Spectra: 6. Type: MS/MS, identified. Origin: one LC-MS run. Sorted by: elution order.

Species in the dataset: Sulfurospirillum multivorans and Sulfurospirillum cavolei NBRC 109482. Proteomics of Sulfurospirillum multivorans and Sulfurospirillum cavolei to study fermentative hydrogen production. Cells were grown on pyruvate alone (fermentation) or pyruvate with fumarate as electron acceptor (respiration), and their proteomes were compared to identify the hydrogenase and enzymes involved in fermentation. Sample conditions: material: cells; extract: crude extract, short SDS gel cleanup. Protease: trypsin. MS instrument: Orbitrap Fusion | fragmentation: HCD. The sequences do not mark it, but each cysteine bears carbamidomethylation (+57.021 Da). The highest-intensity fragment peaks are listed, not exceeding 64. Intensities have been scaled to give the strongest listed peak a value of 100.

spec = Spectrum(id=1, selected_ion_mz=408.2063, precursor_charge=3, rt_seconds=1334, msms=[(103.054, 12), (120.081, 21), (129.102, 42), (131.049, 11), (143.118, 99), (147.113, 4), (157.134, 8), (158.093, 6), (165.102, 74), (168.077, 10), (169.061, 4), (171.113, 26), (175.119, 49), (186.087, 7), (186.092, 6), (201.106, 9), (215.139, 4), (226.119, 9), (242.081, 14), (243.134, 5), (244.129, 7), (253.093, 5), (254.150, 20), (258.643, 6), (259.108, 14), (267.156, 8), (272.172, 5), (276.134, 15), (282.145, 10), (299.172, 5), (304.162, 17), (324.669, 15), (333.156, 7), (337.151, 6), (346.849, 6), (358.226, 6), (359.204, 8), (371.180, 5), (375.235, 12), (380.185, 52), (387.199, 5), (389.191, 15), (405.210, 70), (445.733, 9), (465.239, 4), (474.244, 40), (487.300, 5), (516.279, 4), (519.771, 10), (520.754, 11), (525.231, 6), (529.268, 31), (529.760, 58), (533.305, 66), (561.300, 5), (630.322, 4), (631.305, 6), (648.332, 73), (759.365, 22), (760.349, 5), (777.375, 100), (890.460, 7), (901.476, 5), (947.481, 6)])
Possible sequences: {"FQGIEDKTER": "99%"}
Precursor error: -1.5 ppm | Source protein: 5-methyltetrahydropteroyltriglutamate--homocysteine S-methyltransferase (metE, A0AA86AMS5) | Taxon: Sulfurospirillum multivorans | Measured neutral mass: 1221.597 Da
Interpreted peaks:
777.375 y6
143.118 internal GI-CO
648.332 y5
405.210 y3
533.305 y4
529.760 y9-NH3^2
380.185 y6-H2O^2
175.119 y1
474.244 y8^2
529.268 y9-H2O^2
171.113 internal GI
759.365 y6-H2O
120.081 imm(F)
304.162 y2
276.134 b2
324.669 y5^2
389.191 y6^2
259.108 b2-NH3
445.733 y7^2
267.156 y4^2
890.460 y7
186.087 internal QG
244.129 internal DK
333.156 b3
631.305 y5-NH3
158.093 y1-NH3
947.481 y8
258.643 y4-NH3^2
243.134 internal IE
387.199 y3-H2O
299.172 internal QGI
760.349 y6-NH3
630.322 y5-H2O
465.239 y8-H2O^2
215.139 internal IE-CO
516.279 y4-NH3

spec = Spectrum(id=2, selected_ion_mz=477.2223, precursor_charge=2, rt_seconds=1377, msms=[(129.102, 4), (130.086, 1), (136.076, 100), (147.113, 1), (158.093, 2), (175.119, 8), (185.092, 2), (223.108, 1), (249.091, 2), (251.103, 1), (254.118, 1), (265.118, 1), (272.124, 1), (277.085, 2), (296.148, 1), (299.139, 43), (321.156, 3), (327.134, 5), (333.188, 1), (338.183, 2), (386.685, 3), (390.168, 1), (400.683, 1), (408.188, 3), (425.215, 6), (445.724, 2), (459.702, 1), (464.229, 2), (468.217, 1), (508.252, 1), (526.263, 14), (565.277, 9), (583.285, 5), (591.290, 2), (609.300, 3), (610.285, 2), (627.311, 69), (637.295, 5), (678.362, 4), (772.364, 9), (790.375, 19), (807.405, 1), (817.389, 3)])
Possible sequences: {"YYTTSYR": "99%"}
Precursor error: +1.0 ppm | Source protein: adenosylhomocysteine nucleosidase (SMUL_0698, A0AA86E1P9) | Taxon: Sulfurospirillum multivorans | Measured neutral mass: 952.430 Da
Interpreted peaks:
136.076 imm(Y)
627.311 y5
299.139 a2
790.375 y6
526.263 y4
772.364 y6-H2O
175.119 y1
425.215 y3
327.134 b2
321.156 y2-NH3
609.300 y5-H2O
408.188 y3-NH3
386.685 y6-H2O^2
338.183 y2
158.093 y1-NH3
610.285 y5-NH3
251.103 internal SY
265.118 internal YT
223.108 internal SY-CO
468.217 parent-H2O^2
508.252 y4-H2O

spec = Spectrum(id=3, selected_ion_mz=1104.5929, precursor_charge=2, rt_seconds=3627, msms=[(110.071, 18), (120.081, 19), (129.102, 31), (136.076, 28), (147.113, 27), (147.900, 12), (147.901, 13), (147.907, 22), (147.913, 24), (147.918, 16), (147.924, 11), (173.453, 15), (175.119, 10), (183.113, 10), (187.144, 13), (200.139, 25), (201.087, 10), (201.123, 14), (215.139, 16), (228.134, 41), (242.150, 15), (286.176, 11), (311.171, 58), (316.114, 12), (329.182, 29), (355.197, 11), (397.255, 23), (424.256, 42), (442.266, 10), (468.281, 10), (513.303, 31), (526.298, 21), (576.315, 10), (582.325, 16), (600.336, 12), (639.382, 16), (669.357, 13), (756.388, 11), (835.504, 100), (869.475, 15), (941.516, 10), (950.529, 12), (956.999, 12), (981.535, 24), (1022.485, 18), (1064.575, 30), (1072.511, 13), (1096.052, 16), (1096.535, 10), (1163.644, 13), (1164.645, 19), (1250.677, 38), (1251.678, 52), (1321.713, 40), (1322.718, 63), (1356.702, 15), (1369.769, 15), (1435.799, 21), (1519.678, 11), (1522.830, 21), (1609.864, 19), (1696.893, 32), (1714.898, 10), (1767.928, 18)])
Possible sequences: {"NLTLASSSLASVNDPVIEHIK": "99%"}
Precursor error: -3.9 ppm | Source protein: Citrate lyase alpha chain (citF, A0AA86DYS8) | Taxon: Sulfurospirillum multivorans | Measured neutral mass: 2207.171 Da
Interpreted peaks:
835.504 y7
1322.718 y12 M+1
311.171 b3-H2O
1251.678 y11 M+1
424.256 b4-H2O
228.134 b2
1321.713 y12
1250.677 y11
129.102 y1-H2O
513.303 b5
1064.575 y9
329.182 b3
147.113 y1
200.139 a2
397.255 y3
526.298 y4
110.071 imm(H)
639.382 y5
582.325 y10^2
215.139 internal LT
869.475 b9-H2O
201.123 internal SL
669.357 b7-H2O
187.144 internal LT-CO
1163.644 y10
600.336 b6
950.529 y8
286.176 internal TLA
756.388 b8-H2O
183.113 internal SL-H2O
576.315 internal PVIEH
442.266 b4

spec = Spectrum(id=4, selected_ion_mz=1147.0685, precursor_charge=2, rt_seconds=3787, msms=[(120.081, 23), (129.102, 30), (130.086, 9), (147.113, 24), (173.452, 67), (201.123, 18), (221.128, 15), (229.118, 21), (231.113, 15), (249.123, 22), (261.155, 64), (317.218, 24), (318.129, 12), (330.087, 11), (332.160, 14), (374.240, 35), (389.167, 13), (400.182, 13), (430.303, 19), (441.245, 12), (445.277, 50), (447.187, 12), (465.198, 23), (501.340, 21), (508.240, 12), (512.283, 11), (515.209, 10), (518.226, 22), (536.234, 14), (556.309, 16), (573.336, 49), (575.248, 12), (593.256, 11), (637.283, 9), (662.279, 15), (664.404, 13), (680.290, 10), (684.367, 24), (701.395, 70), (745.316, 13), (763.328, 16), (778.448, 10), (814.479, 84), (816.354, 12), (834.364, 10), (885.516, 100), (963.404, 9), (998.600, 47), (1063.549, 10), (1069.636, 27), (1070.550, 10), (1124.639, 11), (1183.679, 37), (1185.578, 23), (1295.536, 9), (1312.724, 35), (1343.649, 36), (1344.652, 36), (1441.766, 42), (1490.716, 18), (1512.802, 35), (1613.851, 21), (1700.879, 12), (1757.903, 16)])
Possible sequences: {"FTTDAGSTAEENALALQQAINK": "99%"}
Precursor error: -0.4 ppm | Source protein: Flagellar hook-associated protein 2 (fliD, A0AA86ANE7) | Taxon: Sulfurospirillum multivorans | Measured neutral mass: 2292.122 Da
Interpreted peaks:
885.516 y8
814.479 y7
701.395 y6
261.155 y2
445.277 y4
573.336 y5
998.600 y9
1441.766 y13
1183.679 y11
1512.802 y14
1312.724 y12
374.240 y3
129.102 y1-H2O
1069.636 y10
684.367 y6-NH3
147.113 y1
465.198 b4
120.081 imm(F)
249.123 b2
518.226 b5-H2O
1613.851 y15
1757.903 y17
556.309 y5-NH3
763.328 b8-H2O
221.128 a2
662.279 b7-H2O
231.113 b2-H2O
536.234 b5
332.160 b3-H2O
389.167 internal TTDA
447.187 b4-H2O
575.248 b6-H2O
1700.879 y16
441.245 internal ALQQ
318.129 internal TTD
508.240 a5
593.256 b6
680.290 b7
834.364 b9-H2O
963.404 b10-H2O
130.086 y1-NH3
1295.536 b13
Another precursor seems to contribute: VEGNCDEFGTDEYNYALGLK, charge 2, m/z 1147.50; its peaks: b2 229.118, y3 317.218, b4 400.182, y4 430.303, y5 501.340, y6 664.404, y7 778.448, y9 1070.550, y10 1185.578, y12 1343.649, y13 1490.716

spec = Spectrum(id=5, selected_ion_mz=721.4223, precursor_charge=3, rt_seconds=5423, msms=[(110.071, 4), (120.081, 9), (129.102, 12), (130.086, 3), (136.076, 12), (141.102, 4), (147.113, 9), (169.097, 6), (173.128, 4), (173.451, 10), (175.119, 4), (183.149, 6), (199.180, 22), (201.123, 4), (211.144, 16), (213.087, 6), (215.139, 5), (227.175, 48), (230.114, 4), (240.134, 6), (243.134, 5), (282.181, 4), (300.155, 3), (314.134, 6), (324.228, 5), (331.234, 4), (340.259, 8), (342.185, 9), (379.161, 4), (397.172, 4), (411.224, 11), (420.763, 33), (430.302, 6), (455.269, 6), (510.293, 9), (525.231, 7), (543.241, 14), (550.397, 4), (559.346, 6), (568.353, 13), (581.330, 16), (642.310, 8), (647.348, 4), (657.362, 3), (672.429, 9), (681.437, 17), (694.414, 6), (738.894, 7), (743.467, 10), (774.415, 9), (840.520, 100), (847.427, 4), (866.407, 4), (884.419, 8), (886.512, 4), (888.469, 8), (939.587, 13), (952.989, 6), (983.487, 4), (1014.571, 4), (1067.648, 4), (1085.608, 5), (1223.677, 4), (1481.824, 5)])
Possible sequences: {"ILLPLMPDTTQVPALEVALK": "99%"}
Precursor error: +0.9 ppm | Source protein: Methionine synthase (SMUL_2129, A0AA86APA2) | Taxon: Sulfurospirillum multivorans | Measured neutral mass: 2161.245 Da
Interpreted peaks:
840.520 y8
227.175 b2
420.763 y8^2
199.180 a2
681.437 b6
581.330 internal PALEVA
211.144 internal LP
543.241 internal PDTTQ
939.587 y9
129.102 y1-H2O
411.224 internal PALE
743.467 y7
147.113 y1
672.429 y6
342.185 internal PLM
510.293 internal PALEV
642.310 internal PDTTQV
340.259 b3
183.149 internal LP-CO
430.302 y4
455.269 internal LPLM
169.097 internal PA
314.134 internal PDT
559.346 y5
213.087 internal PD
1481.824 y14
243.134 internal LE
215.139 internal LE-CO
324.228 internal LLP
282.181 internal PAL
141.102 internal PA-CO
331.234 y3
550.397 b5
1223.677 b11
230.114 internal TQ
1067.648 y10
130.086 y1-NH3
300.155 internal EVA

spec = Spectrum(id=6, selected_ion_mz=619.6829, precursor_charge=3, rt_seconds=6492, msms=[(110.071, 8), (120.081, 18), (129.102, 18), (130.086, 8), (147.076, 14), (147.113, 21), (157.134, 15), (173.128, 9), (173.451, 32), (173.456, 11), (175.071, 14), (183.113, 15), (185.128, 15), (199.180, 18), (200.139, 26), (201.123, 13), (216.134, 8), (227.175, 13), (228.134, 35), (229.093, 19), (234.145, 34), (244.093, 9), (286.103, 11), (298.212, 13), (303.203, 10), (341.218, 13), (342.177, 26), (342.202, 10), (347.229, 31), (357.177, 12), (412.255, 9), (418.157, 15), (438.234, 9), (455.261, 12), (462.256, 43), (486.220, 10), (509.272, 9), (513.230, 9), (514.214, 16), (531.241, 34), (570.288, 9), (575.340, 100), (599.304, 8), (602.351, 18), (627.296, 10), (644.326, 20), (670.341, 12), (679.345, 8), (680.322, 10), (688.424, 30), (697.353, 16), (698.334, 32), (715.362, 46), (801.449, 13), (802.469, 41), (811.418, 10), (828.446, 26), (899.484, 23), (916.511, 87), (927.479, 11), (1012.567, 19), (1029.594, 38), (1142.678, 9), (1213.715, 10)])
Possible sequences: {"SSENLLAIINNILDLSK": "99%"}
Precursor error: +0.7 ppm | Measured neutral mass: 1856.027 Da
Interpreted peaks:
575.340 y5
916.511 y8
715.362 b7
462.256 y4
802.469 y7
1029.594 y9
228.134 internal NL
531.241 b5
234.145 y2
698.334 b7-NH3
347.229 y3
688.424 y6
828.446 b8
200.139 internal NL-CO
342.177 internal INN
899.484 y8-NH3
147.113 y1
644.326 b6
1012.567 y9-NH3
229.093 internal NN
199.180 internal LL-CO
129.102 y1-H2O
514.214 b5-NH3
697.353 b7-H2O
183.113 internal LS-H2O
157.134 internal LA-CO
185.128 internal LA
418.157 b4
175.071 b2
147.076 a2
201.123 internal LS
341.218 internal NLL
227.175 internal LL
298.212 internal LLA
357.177 internal ENL
455.261 internal IINN
286.103 b3-H2O
1213.715 y11
627.296 b6-NH3
342.202 internal ILD
811.418 b8-NH3
173.128 internal LS-CO
244.093 internal EN
1142.678 y10
412.255 internal NLLA
513.230 b5-H2O
130.086 y1-NH3
216.134 y2-H2O